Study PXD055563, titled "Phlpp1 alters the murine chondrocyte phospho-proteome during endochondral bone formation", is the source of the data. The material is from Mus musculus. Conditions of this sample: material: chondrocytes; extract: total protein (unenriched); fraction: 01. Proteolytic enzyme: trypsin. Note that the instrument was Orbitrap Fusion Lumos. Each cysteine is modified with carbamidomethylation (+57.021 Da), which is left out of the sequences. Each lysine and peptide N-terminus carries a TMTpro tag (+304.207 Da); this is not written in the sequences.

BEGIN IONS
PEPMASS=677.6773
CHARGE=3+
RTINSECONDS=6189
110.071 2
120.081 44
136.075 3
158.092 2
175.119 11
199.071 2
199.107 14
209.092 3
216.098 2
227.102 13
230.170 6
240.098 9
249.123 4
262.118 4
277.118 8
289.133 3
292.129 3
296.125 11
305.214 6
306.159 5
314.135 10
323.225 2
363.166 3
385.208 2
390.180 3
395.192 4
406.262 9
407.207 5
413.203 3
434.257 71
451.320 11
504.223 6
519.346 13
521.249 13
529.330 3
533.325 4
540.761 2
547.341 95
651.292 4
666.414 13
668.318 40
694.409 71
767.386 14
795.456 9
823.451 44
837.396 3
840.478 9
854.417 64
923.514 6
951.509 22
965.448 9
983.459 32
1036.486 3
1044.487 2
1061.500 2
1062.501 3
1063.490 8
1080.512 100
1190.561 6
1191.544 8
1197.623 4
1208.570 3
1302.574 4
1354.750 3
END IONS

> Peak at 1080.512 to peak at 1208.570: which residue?
A gap of 128.058 fits glutamine (Q), residue mass 128.059.

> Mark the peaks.
imm(F) (120.081); y1-NH3+ (158.092); y1+ (175.119); internal PE-CO (199.107); internal PE-H2O (209.092); internal NT (216.098); internal PE (227.102); internal FE-CO (249.123); internal FN (262.118); internal FE (277.118); y2-NH3+ (289.133); internal PES-H2O (296.125); whole tag (305.214); y2+ (306.159); internal PES (314.135); internal FNT (363.166); y3-NH3+ (390.180); a1+ (406.262); y3+ (407.207); internal PESV (413.203); b1+ (434.257); y4-NH3+ (504.223); a2+ (519.346); y4+ (521.249); b2-H2O+ (529.330); y9++ (540.761); b2+ (547.341); y5-NH3+ (651.292); a3+ (666.414); y5+ (668.318); b3+ (694.409); y6+ (767.386); a4+ (795.456); b4+ (823.451); y7-NH3+ (837.396); y7+ (854.417); a5+ (923.514); b5+ (951.509); y8-H2O+ (965.448); y8+ (983.459); y9-H2O+ (1062.501); y9-NH3+ (1063.490); y9+ (1080.512); y10-H2O+ (1190.561); y10-NH3+ (1191.544); y10+ (1208.570)

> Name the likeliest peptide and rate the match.
EIFEQPESVFNTMR [near certain, 99%]

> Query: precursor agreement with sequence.
theoretical_mz=677.6774; error=-0.1 ppm.

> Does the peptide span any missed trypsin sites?
No, none.

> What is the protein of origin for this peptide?
Glutamine--fructose-6-phosphate aminotransferase [isomerizing] 2 (Gfpt2, Q9Z2Z9), residues 329 to 342.

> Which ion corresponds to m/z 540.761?
The signal at m/z 540.761 corresponds to y9++, namely the last 9 residues (PESVFNTMR), charge 2+.